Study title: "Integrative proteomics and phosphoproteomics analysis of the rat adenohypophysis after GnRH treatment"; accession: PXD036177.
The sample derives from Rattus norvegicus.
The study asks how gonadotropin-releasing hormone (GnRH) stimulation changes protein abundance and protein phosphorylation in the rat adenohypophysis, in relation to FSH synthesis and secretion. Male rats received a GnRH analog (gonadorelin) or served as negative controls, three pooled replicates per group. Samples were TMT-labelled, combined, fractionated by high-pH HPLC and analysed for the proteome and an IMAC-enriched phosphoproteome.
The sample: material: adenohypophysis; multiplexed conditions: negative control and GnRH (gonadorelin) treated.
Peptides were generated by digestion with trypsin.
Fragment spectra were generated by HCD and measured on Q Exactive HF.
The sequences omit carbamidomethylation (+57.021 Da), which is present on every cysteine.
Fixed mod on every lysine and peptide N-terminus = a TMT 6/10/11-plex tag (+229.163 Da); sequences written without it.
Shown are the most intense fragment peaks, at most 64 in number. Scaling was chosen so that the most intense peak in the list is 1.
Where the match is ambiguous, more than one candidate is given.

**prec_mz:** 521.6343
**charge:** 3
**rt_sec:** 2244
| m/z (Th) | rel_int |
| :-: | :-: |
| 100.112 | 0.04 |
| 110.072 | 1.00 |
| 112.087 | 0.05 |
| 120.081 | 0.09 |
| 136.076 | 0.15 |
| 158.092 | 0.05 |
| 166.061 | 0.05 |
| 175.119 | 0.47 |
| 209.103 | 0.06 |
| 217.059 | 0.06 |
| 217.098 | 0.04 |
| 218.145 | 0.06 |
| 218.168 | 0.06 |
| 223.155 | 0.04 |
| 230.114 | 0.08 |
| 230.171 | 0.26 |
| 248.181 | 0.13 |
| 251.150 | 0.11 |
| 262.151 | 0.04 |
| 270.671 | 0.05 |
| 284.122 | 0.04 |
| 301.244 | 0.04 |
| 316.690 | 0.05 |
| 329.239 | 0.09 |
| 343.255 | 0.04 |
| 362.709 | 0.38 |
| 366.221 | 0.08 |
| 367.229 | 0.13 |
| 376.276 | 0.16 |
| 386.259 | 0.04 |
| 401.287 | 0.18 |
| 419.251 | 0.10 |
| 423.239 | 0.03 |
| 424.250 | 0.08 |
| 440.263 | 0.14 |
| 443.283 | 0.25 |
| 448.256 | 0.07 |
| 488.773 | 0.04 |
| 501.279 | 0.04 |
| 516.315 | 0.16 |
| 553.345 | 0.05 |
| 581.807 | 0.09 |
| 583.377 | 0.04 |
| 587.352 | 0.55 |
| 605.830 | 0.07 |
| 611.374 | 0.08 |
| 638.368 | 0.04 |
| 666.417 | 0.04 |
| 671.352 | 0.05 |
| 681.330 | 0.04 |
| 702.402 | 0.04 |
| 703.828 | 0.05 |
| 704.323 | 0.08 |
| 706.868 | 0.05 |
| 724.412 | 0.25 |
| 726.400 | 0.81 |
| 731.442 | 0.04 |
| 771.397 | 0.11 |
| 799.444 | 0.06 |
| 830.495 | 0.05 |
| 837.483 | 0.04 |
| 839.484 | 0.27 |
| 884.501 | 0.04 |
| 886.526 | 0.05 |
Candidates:
1) VGGPADLHADLLR, probability 0.99
PTMs: only the fixed ones
Formula: C66[13C]4H116N19[15N]O20
Theoretical neutral mass: 1561.8779 Da
Matched intensity: 68%
Bonds covered: 10 of 12
Species: Rattus norvegicus
Cleavage: one end was not made by the enzyme
Stretches of unproven order: P4-A5
Matched peaks: y1 at 175.119 | y3 at 401.287 | y4 at 516.315 | y5 at 587.352 | y6 at 724.412 | y6 2+ at 362.709 | y7 2+ at 419.251 | b1 at 329.239 | b2 at 386.259 | b3 at 443.283 | b5 at 611.374 | b6 at 726.400 | b7 at 839.484 | b8 2+ at 488.773 | b10 2+ at 581.807 | y1-NH3 at 158.092 | a1 at 301.244 | a5 at 583.377 | int HA at 209.103 | int LH-CO at 223.155 | int LH at 251.150 | int PAD at 284.122 | imm. H at 110.072 | imm. R-NH3 at 112.087 | tag ion at 230.171